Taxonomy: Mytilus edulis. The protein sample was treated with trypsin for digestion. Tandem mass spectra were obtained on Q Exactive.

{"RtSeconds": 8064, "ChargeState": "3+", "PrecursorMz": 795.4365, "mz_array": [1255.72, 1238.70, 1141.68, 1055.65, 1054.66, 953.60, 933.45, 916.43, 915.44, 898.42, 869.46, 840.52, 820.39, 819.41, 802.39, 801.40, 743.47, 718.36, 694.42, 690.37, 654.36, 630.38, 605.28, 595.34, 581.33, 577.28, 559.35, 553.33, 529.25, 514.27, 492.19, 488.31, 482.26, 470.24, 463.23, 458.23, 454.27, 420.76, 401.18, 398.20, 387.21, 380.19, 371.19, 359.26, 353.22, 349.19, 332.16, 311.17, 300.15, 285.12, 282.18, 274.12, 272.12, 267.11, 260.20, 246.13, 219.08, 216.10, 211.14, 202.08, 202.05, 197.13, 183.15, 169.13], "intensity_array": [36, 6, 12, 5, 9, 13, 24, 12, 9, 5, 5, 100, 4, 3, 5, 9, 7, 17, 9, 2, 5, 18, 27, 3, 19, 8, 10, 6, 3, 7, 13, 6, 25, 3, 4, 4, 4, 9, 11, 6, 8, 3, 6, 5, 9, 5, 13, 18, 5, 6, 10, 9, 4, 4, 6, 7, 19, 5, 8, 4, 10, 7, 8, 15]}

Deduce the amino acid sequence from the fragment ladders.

Precursor record: m/z 795.4365 | charge 3+ | neutral mass 2383.288 Da.

For the y series, read from the C-terminus and start from water plus a proton (19.018):
y2 260.20: +241.18 = possibly K + L/I (order not shown)
y3 359.26: +99.06 = V
y4 488.31: +129.05 = E
y5 559.35: +71.04 = A
y6 630.38: +71.03 = A
y7 743.47: +113.09 = L/I
y8 840.52: +97.05 = P
y9 953.60: +113.08 = L/I
y10 1054.66: +101.06 = T
y11 1141.68: +87.02 = S
y12 1255.72: +114.04 = N
Whole peptide (MH+) minus the last y ion: 1128.57 = an unresolved gap

Beginning at a proton (1.007), read the b ions from the N-terminus:
b2 219.08: +218.07 = possibly A + M(+15.99), or M + S (order not shown)
b3 332.16: +113.08 = L/I
b4 492.19: +160.03 = C(+57.02)
b5 605.28: +113.09 = L/I
b6 718.36: +113.08 = L/I
b7 819.41: +101.05 = T
b8 933.45: +114.04 = N

b 933.45 plus y 1255.72 differs from the neutral mass plus two protons by 196.13 = possibly P + V (order not shown)

Sequence with mass gaps: {218.07}LC[Carbamidomethyl]LLTN{196.13}NSTLPLAAEV{241.18}. Each L may be isoleucine.

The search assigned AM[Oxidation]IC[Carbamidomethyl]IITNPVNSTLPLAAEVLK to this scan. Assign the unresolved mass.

- AM[Oxidation]: calculated 218.073, observed 218.07
- PV: calculated 196.121, observed 196.13
- LK: calculated 241.179, observed 241.18
Calculated mass 2383.285 Da; observed 2383.288 Da.

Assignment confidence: 0.99
Fragment annotation: 260.20 is y2 | 359.26 is y3 | 488.31 is y4 | 559.35 is y5 | 630.38 is y6 | 743.47 is y7 | 840.52 is y8 | 420.76 is y8++ | 953.60 is y9 | 1054.66 is y10 | 1141.68 is y11 | 1255.72 is y12 | 219.08 is b2 | 332.16 is b3 | 492.19 is b4 | 605.28 is b5 | 718.36 is b6 | 819.41 is b7 | 933.45 is b8 | 1238.70 is y12-NH3 | 654.36 is b6-CH4SO | 801.40 is b7-H2O | 869.46 is b8-CH4SO | 915.44 is b8-H2O | 916.43 is b8-NH3 | 577.28 is a5 | 690.37 is a6 | 169.13 is PV-CO internal | 183.15 is LP-CO internal | 197.13 is PV internal | 202.08 is NS internal | 211.14 is LP internal | 216.10 is TN internal | 246.13 is IC[Carbamidomethyl]-CO internal | 272.12 is AAE internal | 274.12 is IC[Carbamidomethyl] internal | 282.18 is PLA internal | 300.15 is AEV internal | 311.17 is NPV internal | 353.22 is PLAA internal | 371.19 is AAEV internal | 387.21 is IC[Carbamidomethyl]I internal | 398.20 is PVNS internal | 482.26 is PLAAE internal | 581.33 is PLAAEV internal